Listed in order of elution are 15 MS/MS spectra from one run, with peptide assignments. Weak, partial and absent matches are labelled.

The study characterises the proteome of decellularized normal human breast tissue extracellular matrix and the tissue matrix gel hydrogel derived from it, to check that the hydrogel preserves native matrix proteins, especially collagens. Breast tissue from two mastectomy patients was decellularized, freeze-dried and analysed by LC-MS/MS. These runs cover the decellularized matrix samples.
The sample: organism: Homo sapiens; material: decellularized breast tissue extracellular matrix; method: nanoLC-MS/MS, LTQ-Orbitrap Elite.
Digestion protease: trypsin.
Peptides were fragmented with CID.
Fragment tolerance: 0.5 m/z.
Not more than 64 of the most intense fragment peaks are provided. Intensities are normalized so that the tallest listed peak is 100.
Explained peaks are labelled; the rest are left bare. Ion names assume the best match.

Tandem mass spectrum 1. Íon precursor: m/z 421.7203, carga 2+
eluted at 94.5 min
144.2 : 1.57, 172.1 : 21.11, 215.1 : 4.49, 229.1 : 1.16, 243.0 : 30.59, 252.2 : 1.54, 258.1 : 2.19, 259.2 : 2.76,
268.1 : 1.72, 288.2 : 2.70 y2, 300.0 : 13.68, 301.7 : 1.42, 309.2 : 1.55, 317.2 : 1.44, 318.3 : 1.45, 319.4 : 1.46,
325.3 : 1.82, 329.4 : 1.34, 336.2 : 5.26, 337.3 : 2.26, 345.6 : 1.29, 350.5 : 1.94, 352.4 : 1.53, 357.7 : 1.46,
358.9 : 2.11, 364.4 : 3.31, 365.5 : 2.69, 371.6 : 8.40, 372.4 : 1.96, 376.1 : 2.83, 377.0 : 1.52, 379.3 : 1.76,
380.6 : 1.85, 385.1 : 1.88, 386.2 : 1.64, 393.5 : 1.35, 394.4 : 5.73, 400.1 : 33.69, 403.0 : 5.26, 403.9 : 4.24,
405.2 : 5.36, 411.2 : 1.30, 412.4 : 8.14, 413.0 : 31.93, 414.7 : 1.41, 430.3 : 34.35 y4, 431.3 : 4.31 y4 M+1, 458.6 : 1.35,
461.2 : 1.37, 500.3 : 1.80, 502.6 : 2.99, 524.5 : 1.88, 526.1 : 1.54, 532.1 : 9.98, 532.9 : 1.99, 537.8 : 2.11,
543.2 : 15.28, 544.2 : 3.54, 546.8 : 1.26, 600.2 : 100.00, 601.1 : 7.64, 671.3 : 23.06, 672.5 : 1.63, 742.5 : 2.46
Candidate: EPADAAIR, probability 30%; else another sequence or form, probability 70%
Precursor neutral mass: 841.426 Da

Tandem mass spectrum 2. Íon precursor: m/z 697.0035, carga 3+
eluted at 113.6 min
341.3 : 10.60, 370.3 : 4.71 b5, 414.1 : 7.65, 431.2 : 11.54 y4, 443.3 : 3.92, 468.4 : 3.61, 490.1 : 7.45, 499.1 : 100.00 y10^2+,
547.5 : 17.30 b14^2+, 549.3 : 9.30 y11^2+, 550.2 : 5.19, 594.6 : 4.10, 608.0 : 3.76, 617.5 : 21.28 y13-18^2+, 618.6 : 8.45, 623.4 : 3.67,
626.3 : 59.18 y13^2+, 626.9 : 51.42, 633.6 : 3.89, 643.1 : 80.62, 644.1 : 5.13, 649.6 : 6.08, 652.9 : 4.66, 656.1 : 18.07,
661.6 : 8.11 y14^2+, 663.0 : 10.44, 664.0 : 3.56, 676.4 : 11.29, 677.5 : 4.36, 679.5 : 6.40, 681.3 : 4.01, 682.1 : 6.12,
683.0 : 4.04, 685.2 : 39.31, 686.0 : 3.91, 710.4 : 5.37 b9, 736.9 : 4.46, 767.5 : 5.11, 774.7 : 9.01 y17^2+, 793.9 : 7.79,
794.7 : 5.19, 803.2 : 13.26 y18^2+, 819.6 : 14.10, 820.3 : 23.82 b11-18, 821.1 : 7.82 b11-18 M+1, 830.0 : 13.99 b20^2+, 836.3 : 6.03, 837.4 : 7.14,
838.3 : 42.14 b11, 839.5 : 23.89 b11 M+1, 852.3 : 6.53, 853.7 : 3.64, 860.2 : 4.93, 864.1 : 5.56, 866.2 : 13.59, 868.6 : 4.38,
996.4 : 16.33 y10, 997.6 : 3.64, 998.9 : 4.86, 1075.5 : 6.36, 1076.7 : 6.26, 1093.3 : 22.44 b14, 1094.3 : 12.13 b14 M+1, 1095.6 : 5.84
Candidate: GSPGADGPAGAPGTP[Oxidation]GPQGIAGQR, probability 35%; else another sequence or form, probability 65%
Precursor neutral mass: 2087.989 Da

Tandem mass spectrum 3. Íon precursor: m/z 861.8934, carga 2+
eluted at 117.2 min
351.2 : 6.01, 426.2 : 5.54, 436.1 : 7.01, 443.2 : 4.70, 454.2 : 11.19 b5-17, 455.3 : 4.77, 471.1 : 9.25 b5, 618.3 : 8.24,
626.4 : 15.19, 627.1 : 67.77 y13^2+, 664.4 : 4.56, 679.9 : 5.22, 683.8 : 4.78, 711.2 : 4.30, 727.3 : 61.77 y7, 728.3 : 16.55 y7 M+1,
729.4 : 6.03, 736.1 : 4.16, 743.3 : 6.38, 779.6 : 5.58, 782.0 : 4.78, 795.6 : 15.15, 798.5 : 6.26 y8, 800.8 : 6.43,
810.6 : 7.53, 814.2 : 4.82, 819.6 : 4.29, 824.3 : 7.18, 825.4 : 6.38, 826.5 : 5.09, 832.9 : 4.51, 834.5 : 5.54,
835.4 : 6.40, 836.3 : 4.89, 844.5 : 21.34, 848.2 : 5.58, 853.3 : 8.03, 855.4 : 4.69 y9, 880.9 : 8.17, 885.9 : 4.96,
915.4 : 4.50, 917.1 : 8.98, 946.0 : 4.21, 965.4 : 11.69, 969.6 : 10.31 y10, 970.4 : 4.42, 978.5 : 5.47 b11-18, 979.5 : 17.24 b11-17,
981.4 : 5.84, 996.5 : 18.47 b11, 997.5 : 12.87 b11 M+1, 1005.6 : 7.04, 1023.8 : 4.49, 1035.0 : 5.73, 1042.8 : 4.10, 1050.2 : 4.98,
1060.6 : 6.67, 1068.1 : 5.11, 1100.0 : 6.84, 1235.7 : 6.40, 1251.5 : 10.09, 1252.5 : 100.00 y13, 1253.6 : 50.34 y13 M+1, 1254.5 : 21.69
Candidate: GENGLPGENGAP[Oxidation]GPMGPR, probability 30%; else another sequence or form, probability 70%
Precursor neutral mass: 1721.772 Da

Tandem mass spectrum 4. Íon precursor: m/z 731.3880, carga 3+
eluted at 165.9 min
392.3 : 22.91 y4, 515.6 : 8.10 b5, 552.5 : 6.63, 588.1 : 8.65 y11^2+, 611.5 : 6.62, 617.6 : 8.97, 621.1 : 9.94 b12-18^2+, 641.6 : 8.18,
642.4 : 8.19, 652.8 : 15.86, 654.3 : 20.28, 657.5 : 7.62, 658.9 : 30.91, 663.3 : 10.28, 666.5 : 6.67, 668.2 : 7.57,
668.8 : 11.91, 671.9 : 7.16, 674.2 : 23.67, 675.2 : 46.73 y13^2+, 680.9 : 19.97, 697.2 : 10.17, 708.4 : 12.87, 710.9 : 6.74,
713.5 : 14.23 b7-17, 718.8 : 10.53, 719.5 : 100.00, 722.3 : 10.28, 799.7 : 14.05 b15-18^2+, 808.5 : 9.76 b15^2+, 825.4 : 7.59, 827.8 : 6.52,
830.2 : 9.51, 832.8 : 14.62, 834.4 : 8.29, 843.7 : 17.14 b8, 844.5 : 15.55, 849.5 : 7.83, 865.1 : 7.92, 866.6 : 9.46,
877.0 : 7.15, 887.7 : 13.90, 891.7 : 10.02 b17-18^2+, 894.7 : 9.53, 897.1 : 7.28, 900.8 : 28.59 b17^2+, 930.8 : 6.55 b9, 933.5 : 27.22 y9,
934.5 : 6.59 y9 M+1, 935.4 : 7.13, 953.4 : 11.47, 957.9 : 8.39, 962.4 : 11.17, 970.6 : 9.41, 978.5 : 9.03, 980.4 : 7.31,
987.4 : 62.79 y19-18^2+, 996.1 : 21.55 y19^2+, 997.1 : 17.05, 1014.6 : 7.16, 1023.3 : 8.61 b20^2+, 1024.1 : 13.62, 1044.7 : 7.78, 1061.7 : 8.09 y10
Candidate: SLSLNTNISSLQTQQALSASK isolated at M+1, probability 90%
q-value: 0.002 | Precursor neutral mass: 2191.142 Da (M+1 peak)

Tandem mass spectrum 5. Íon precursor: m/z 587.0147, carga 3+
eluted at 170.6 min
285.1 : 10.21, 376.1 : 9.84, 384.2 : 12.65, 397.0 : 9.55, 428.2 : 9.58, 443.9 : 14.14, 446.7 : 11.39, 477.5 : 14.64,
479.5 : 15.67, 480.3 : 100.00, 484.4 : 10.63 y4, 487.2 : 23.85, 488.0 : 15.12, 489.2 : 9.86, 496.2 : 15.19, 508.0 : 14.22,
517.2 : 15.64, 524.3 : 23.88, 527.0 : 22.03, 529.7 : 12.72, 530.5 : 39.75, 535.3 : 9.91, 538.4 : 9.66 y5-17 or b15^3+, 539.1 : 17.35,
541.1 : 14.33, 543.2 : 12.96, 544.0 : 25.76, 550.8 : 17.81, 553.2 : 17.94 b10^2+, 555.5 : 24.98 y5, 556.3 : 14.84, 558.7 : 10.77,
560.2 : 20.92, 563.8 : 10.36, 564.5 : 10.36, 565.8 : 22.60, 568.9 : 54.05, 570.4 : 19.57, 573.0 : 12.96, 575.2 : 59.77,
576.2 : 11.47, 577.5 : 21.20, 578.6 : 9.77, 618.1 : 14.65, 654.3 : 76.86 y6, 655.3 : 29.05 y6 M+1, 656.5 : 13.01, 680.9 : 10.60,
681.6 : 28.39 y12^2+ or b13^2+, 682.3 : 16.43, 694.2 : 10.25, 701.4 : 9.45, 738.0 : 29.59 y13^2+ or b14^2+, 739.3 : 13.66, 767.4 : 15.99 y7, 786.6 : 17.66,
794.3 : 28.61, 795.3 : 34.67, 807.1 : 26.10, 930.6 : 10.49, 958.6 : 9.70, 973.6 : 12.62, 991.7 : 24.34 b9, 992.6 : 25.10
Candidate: AVLLHLENTIVASLHK isolated at M+1, probability 65%; else AVLLHLENTILGSLHK isolated at M+1, probability 35%
Precursor neutral mass: 1758.022 Da (M+1 peak)

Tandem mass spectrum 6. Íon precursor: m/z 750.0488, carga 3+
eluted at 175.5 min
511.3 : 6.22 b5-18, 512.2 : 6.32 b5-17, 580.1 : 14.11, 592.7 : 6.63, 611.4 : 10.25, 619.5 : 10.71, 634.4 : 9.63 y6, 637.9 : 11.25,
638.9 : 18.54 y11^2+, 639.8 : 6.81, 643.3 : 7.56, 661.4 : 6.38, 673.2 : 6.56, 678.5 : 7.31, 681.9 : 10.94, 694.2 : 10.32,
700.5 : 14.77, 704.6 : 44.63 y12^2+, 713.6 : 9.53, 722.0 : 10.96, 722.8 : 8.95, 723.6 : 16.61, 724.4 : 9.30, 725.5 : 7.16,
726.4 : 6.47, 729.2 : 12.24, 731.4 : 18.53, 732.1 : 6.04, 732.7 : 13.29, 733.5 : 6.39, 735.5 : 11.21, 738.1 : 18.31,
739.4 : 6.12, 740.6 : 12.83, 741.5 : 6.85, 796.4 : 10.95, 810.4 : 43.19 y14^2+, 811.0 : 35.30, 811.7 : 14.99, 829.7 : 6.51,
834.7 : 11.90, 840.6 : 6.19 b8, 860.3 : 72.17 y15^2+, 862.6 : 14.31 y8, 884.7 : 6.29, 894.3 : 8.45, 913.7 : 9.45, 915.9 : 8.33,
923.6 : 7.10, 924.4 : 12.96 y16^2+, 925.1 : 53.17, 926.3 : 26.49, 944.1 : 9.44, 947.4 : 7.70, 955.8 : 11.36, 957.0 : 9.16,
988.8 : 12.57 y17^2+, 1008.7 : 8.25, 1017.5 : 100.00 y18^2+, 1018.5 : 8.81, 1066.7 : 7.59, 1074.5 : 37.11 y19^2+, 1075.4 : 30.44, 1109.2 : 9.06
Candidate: VDGQEVLVMREEDIM[Oxidation]AVVAK isolated at M+1, probability 95%; else VDGQEVLVM[Oxidation]REEDIMAVVAK isolated at M+1, probability 5%
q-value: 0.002 | Precursor neutral mass: 2247.125 Da (M+1 peak)

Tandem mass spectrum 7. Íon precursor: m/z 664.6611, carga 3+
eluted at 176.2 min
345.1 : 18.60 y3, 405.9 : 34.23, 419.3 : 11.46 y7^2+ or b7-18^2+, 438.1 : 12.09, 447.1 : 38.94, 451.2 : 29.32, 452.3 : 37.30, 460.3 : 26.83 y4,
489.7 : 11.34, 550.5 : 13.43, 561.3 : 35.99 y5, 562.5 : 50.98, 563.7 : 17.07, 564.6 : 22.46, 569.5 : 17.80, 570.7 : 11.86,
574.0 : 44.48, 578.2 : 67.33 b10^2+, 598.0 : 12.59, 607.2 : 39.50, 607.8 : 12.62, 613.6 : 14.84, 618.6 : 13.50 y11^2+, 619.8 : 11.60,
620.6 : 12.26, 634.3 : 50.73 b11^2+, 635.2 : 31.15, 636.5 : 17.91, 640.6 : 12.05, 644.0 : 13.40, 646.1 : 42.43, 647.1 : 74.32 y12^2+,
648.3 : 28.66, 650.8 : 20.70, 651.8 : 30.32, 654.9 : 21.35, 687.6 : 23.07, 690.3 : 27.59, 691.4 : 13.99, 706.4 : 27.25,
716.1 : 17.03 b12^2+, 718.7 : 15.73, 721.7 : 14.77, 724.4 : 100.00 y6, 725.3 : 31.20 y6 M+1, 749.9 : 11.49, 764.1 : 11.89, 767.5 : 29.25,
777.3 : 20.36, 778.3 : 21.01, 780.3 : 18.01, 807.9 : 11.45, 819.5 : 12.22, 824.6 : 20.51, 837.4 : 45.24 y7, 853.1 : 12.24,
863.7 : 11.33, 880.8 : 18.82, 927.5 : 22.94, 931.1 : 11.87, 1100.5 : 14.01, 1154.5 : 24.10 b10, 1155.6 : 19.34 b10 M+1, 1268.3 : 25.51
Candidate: KYEDYGVEGIIYTDIGR isolated at M+1, probability 99%
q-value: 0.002 | Precursor neutral mass: 1990.961 Da (M+1 peak)

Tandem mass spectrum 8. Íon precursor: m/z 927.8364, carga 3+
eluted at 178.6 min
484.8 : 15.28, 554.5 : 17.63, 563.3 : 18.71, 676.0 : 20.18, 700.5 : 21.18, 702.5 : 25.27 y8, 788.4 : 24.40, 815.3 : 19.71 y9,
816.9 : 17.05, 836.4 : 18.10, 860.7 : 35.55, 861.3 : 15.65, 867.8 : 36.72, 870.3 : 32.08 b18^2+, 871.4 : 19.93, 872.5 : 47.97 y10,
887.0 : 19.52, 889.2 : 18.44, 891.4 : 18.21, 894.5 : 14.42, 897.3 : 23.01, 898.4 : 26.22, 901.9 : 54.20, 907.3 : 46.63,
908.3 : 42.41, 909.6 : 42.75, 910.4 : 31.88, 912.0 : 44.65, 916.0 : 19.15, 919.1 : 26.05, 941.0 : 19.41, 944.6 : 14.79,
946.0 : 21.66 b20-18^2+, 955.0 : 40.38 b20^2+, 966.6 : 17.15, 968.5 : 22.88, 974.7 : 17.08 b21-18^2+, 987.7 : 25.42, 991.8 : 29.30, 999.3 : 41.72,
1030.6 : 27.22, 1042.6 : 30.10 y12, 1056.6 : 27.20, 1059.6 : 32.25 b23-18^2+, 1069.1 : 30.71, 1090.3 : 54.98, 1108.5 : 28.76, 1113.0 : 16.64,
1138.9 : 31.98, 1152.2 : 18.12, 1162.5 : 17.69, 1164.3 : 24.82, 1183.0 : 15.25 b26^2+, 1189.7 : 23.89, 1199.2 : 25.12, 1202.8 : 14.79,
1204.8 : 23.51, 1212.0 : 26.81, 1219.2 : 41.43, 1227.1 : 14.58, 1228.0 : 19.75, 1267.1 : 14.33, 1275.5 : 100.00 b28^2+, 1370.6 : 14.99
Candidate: NVVIDREQTGVGTIAGGAIGGIGSAAAIGR isolated at M+1, probability 70%; else another sequence or form, probability 30%
Precursor neutral mass: 2780.487 Da (M+1 peak)

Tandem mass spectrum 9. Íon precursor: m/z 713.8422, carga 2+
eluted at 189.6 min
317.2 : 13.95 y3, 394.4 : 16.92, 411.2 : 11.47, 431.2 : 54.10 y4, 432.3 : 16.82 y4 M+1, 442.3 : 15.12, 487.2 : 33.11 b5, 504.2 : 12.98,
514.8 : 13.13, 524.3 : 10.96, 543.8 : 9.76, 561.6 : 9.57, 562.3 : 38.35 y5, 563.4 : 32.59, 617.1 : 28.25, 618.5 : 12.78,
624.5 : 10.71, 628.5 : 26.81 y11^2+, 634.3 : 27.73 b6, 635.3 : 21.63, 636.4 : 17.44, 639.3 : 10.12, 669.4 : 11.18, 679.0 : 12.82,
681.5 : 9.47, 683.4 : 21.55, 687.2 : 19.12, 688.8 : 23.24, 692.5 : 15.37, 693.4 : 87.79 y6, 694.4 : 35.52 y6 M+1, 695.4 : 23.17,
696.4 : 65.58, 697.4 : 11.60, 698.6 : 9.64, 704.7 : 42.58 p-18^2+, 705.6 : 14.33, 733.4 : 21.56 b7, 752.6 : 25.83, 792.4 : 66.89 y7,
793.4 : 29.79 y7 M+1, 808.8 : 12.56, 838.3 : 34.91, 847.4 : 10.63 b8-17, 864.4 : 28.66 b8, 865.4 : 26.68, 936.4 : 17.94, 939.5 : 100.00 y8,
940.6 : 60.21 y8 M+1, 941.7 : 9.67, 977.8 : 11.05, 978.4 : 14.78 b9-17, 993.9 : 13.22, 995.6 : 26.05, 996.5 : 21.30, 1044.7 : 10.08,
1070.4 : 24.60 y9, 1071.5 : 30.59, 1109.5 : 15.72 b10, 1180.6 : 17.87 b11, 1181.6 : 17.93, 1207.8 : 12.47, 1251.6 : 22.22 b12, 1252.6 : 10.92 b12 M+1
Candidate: GLNAMFVMMNAAR isolated at M+1, probability 99%
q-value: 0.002 | Precursor neutral mass: 1425.670 Da (M+1 peak)

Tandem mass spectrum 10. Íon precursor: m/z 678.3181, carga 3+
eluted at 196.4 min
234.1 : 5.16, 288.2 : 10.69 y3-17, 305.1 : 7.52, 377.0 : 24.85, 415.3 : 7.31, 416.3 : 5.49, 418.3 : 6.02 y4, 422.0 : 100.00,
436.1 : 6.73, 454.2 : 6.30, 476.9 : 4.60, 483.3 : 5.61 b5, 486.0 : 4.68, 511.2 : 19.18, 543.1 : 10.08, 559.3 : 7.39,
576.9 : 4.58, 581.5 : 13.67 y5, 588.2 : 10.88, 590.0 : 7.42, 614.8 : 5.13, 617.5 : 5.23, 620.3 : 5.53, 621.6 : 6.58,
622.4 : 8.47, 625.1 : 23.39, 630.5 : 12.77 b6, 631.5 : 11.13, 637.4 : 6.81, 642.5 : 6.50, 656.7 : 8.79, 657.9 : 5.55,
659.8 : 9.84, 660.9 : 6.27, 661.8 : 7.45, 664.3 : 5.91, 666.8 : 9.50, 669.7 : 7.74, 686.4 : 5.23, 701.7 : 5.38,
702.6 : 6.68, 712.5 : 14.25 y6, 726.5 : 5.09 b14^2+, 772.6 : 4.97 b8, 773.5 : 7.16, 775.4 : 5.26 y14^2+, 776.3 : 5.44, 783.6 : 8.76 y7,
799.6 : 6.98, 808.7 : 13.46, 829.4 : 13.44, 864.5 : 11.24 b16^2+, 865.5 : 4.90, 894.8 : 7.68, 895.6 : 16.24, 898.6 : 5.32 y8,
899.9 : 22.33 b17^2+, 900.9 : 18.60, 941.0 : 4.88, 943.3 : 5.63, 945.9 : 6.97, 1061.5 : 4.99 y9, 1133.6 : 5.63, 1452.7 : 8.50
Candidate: AAPDQFAAQAYDAMYIASK isolated at M+1, probability 99%
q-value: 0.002 | Precursor neutral mass: 2031.932 Da (M+1 peak)

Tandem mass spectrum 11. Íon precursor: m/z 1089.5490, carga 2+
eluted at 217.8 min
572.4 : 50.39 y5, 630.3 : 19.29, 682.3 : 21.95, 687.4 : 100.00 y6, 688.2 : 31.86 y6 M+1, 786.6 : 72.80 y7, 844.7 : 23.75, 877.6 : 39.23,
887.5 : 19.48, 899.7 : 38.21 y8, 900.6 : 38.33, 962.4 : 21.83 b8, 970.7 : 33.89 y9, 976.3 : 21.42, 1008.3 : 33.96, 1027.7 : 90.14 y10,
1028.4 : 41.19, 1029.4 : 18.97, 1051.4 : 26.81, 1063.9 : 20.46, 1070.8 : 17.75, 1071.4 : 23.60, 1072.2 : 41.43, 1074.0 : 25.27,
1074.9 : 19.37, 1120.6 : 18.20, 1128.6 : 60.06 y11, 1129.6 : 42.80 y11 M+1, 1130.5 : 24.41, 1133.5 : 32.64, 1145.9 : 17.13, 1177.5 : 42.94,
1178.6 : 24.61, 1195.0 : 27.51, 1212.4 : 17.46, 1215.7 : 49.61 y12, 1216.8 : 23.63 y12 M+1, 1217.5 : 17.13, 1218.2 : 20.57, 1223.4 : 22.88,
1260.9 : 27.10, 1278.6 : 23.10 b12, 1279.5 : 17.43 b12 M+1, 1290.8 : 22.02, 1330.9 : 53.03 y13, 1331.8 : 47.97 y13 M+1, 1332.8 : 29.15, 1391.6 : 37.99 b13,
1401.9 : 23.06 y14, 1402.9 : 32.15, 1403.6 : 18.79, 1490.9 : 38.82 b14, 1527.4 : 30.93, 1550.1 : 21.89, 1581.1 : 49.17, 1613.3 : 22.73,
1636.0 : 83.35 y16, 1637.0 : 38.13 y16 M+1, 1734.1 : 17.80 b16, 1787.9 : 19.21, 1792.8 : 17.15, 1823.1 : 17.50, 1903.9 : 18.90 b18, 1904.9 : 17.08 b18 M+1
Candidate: LNQWSFADSTGALVDQLGVR isolated at M+1, probability 99%
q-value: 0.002 | Precursor neutral mass: 2177.083 Da (M+1 peak)

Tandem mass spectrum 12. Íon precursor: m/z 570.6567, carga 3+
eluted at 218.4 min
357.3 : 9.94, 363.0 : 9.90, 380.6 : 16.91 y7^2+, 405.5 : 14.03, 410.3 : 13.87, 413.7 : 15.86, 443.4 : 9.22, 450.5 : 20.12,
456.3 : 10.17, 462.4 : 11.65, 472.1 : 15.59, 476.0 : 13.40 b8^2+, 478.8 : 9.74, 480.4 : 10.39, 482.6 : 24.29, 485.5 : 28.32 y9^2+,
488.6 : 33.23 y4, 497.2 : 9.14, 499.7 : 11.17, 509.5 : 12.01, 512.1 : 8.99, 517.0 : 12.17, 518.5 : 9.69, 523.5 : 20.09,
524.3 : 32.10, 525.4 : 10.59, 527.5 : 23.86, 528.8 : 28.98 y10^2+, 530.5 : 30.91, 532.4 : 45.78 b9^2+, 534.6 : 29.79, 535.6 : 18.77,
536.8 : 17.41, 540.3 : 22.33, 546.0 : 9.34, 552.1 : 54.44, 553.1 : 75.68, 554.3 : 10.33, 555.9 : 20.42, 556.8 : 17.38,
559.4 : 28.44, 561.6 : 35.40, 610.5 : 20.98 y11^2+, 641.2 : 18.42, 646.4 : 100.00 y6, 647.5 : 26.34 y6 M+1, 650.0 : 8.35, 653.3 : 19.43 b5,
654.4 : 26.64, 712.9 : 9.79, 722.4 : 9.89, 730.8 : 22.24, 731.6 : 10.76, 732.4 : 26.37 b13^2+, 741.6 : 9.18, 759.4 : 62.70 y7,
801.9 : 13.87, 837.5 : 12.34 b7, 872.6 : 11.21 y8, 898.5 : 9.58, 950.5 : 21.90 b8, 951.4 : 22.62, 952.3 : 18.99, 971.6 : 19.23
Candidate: TFQLYSPLLASIEVK isolated at M+1, probability 99%
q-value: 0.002 | Precursor neutral mass: 1708.948 Da (M+1 peak)

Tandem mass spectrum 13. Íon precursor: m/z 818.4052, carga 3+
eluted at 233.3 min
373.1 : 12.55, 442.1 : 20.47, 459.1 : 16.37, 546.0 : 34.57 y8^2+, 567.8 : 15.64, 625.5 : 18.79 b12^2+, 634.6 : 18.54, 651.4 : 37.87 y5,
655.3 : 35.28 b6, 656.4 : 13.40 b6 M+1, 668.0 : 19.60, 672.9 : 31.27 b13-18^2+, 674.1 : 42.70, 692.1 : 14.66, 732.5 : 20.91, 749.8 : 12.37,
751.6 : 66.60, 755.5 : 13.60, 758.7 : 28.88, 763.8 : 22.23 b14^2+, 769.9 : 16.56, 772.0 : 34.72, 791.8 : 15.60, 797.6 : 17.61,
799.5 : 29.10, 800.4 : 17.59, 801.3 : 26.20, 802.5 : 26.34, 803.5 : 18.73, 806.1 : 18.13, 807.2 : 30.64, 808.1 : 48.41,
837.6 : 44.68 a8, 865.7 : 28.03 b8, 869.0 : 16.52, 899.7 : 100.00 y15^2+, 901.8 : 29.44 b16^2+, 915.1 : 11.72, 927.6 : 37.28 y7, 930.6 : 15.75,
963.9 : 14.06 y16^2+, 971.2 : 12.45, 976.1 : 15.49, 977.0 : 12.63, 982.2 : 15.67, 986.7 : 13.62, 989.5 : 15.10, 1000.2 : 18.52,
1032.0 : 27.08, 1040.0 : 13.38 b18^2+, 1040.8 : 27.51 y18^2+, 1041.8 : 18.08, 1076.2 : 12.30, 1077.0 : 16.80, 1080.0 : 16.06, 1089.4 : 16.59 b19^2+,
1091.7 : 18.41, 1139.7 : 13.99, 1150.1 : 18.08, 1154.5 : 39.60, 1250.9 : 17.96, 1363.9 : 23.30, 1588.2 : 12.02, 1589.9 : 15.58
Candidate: MIQPGQPLPDATLYEFFEVEK isolated at M+1, probability 45%; else another sequence or form, probability 55%
Precursor neutral mass: 2452.194 Da (M+1 peak)

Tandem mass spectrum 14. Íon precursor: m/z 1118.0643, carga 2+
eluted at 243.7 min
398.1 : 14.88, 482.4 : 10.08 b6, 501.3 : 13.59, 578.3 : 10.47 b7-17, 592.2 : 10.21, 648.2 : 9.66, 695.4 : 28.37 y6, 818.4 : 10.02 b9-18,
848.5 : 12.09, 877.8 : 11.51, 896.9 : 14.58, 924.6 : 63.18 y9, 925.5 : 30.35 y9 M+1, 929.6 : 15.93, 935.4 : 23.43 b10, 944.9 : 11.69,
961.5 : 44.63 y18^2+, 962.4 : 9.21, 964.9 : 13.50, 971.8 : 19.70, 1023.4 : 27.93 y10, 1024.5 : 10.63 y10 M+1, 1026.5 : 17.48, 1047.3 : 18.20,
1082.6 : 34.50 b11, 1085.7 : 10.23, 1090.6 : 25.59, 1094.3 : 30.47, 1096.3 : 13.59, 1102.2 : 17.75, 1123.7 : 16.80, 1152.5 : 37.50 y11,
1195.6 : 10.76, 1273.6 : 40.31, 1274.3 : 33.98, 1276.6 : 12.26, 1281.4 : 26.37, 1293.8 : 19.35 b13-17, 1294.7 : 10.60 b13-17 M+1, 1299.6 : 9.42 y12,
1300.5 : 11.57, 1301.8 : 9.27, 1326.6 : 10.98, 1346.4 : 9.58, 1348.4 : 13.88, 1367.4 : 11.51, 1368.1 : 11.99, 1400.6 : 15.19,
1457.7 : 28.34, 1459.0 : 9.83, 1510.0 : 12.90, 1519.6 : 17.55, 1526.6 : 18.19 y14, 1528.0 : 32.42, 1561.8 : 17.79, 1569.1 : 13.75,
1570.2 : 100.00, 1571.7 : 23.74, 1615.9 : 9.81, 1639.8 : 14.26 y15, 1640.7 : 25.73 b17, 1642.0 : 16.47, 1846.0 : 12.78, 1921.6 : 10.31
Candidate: AGNAPAILQVFEVGTATMMNAK isolated at M+1, probability 98%
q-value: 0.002 | Precursor neutral mass: 2234.114 Da (M+1 peak)

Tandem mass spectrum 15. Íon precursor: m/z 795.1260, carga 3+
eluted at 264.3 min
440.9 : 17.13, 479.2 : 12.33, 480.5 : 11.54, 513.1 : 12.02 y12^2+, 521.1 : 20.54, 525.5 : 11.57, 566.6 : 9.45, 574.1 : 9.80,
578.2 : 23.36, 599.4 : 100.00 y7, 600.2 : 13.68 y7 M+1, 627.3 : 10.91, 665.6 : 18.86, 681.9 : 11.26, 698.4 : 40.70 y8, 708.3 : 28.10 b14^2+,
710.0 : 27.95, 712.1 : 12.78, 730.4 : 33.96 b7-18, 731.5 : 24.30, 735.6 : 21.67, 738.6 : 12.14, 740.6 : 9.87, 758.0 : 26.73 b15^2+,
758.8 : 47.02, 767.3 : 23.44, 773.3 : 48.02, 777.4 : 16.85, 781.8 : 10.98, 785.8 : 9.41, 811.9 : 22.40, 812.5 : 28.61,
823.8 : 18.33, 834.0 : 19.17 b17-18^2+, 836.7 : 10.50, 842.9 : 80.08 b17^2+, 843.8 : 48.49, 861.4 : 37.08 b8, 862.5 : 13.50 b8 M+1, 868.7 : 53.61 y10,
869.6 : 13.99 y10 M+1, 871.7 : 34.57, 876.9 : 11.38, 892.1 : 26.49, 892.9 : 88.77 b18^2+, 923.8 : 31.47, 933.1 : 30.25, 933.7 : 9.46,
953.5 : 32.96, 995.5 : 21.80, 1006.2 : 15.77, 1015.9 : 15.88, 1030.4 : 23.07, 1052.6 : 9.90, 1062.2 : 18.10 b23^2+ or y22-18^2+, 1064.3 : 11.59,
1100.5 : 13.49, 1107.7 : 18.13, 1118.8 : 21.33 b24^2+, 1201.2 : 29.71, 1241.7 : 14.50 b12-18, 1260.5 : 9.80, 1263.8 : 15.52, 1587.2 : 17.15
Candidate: VAALETYIGLVEVGVGLVPAGGGLK isolated at M+1, probability 90%
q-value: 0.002 | Precursor neutral mass: 2382.356 Da (M+1 peak)